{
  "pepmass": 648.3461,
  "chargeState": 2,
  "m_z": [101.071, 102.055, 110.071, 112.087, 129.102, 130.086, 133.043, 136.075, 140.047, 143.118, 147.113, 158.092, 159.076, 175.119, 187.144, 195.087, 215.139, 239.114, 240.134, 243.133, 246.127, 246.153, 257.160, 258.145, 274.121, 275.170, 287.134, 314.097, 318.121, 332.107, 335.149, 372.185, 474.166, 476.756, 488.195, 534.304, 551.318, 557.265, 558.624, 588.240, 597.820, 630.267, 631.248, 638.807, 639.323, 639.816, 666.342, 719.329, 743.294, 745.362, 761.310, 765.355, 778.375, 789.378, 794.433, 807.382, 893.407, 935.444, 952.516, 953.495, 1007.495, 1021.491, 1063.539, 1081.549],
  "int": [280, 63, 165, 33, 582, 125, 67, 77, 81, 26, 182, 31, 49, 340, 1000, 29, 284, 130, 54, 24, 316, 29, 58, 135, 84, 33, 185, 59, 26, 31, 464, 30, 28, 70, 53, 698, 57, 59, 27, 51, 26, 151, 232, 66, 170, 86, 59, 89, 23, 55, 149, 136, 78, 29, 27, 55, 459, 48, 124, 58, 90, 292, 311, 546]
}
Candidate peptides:
* TIEGTKDYLQK - secure
Mods: none
Molecular formula: C57H94N14O20
Mass error: +0.6 ppm
Source protein: Prefoldin subunit 1 (NEMVEDRAFT_v1g88977, A7RPP3)
Species: Nematostella vectensis
Measured neutral mass: 1294.678 Da
Peak assignments:
101.07: immonium Q
102.06: immonium E
129.10: y1-H2O+
130.09: y1-NH3+
136.08: immonium Y
147.11: y1+
187.14: a2+
215.14: b2+
257.16: y2-H2O+
258.15: y2-NH3+
275.17: y2+
476.76: y8++
551.32: y4+
597.82: y10++
666.34: y5+
745.36: b7+
794.43: y6+
952.52: y8+
1063.54: y9-H2O+
1081.55: y9+

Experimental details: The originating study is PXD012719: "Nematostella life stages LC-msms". The specimen is from Nematostella vectensis. Enzymatic digestion was performed using trypsin. Measurements were performed with Q Exactive as the instrument. Fragment peaks have been charge-reduced to 1+ wherever their charge could be determined.